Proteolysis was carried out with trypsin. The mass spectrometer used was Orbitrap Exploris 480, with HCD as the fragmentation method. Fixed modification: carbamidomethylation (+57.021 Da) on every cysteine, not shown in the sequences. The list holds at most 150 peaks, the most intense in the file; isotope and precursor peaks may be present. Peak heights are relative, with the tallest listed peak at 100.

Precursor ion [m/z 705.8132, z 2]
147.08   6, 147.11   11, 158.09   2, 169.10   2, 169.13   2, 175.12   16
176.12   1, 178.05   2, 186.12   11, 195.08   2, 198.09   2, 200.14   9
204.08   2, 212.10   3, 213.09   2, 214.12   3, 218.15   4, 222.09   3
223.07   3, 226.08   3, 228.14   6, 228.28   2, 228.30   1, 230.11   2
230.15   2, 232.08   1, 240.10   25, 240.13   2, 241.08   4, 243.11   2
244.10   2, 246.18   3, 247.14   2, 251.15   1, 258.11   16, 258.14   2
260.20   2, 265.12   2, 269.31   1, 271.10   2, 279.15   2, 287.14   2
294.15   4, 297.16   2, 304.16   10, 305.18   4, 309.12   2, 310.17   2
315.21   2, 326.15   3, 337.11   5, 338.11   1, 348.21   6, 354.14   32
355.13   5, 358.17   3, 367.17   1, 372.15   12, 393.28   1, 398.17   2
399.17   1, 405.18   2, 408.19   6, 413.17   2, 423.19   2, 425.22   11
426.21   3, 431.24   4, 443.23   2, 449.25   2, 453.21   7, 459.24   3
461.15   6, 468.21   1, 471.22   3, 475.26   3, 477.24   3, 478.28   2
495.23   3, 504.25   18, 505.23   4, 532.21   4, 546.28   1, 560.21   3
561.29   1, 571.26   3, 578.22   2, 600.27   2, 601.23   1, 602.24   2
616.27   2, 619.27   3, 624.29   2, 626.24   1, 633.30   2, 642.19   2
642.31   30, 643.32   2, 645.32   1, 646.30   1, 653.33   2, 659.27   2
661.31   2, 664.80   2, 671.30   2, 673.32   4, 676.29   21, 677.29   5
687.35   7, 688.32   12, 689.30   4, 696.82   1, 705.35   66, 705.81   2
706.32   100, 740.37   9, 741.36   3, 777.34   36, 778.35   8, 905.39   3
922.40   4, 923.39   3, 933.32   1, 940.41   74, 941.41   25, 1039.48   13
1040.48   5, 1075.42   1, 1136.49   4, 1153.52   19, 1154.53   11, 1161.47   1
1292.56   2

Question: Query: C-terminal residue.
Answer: Arginine [R].

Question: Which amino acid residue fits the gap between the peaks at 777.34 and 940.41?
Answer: gap=163.07; residue=tyrosine (Y); residue mass=163.06

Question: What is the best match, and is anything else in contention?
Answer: EQNVYTGDAEER (confident, 99%)

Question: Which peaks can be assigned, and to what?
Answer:
mz,ion
158.09,y1-NH3
175.12,y1
176.12,y1 13C
186.12,NV-CO internal
214.12,NV internal
230.11,a2
240.10,b2-H2O
241.08,b2-NH3
244.10,GDA internal
258.11,b2
265.12,YT internal
287.14,y2-NH3
304.16,y2
354.14,b3-H2O
355.13,b3-NH3
372.15,b3
443.23,a4
453.21,b4-H2O
471.22,b4
504.25,y4
616.27,b5-H2O
619.27,y5
659.27,y6-NH3
676.29,y6
696.82,prec-H2O++
705.81,prec++
777.34,y7
778.35,y7 13C
922.40,y8-H2O
923.39,y8-NH3
940.41,y8
941.41,y8 13C
1039.48,y9
1040.48,y9 13C
1136.49,y10-NH3
1153.52,y10
1154.53,y10 13C

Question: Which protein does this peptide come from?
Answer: Myeloid leukemia factor (A0A8R2M4X6), residues 151 to 162 (other genes whose proteins hold it: 1).